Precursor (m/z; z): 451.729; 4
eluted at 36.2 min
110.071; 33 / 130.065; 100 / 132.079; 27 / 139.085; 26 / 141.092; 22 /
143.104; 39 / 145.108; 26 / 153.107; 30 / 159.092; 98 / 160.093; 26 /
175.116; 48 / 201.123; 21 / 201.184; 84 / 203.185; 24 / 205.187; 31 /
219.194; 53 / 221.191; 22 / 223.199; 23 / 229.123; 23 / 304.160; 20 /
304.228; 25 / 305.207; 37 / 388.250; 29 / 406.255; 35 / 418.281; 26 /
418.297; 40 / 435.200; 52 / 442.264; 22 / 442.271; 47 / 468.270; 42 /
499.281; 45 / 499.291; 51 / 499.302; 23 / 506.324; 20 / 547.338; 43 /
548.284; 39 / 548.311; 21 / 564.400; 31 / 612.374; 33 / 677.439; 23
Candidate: (+304.21)-HGIVEDWDLMER [secure, 99%]
Elemental formula: C72[13C]7H122N21[15N]O24S | Intensity explained: 29% | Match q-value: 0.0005 | Protein match: Actin related protein 3 (ACTR3, A0ABI7YX96) | Protein positions: 250-261 | Taxon: Felis catus | Residues whose order the peaks leave open: V4-D8
Fragment annotation: y1 175.12 | y2 304.16 | y3 435.20 | y4 548.28 | b1 442.27 | b2 499.29 | b3 612.37 | immonium H 110.07 | immonium W 159.09

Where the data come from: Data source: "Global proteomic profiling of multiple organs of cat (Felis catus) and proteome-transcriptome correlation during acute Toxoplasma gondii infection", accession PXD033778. Organism(s): Felis catus. Conditions of this sample: time: 7 days post-infection. The sample was digested using trypsin. The spectra were recorded on TripleTOF 5600.